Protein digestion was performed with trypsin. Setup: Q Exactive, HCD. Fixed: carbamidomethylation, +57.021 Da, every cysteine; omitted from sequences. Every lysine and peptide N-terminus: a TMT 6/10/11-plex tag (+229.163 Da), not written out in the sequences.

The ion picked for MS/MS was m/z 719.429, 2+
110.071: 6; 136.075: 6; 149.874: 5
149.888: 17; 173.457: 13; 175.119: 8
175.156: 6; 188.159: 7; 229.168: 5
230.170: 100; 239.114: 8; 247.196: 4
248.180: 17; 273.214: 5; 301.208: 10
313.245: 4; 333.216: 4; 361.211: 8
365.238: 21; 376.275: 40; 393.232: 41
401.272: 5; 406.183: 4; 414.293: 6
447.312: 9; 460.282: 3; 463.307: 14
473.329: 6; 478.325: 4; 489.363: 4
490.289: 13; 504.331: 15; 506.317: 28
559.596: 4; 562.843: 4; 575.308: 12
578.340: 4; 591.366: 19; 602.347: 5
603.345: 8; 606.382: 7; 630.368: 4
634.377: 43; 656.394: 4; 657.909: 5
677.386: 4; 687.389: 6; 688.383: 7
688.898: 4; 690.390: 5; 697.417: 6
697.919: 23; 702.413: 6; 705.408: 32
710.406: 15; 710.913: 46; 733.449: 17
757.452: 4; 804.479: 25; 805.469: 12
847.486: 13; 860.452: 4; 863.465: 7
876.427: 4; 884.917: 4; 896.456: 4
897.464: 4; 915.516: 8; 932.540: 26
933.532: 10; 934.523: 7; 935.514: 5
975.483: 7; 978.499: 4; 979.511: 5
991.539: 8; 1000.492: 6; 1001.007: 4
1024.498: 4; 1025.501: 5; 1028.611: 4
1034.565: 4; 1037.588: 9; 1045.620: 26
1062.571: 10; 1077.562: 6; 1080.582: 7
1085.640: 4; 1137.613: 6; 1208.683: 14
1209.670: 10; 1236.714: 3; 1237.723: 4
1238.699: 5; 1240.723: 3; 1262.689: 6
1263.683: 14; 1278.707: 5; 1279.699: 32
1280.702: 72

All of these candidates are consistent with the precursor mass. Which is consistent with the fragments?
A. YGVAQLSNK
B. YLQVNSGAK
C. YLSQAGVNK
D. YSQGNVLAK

Selected: B, YLQVNSGAK.

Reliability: high
Fragment matches: y1 = 376.28, y2 = 447.31, y3 = 504.33, y4 = 591.37, y5 = 705.41, y6 = 804.48, y7 = 932.54, y8 = 1045.62, b1 = 393.23, b2 = 506.32, b3 = 634.38, b4 = 733.45, b5 = 847.49, b6 = 934.52, b7 = 991.54, b8 = 1062.57, y5-H2O = 687.39, y5-NH3 = 688.38, y7-NH3 = 915.52, a1 = 365.24, a2 = 478.33, a3 = 606.38, precursor-NH3++ = 710.91, Y immonium = 136.08, cleaved tag = 230.17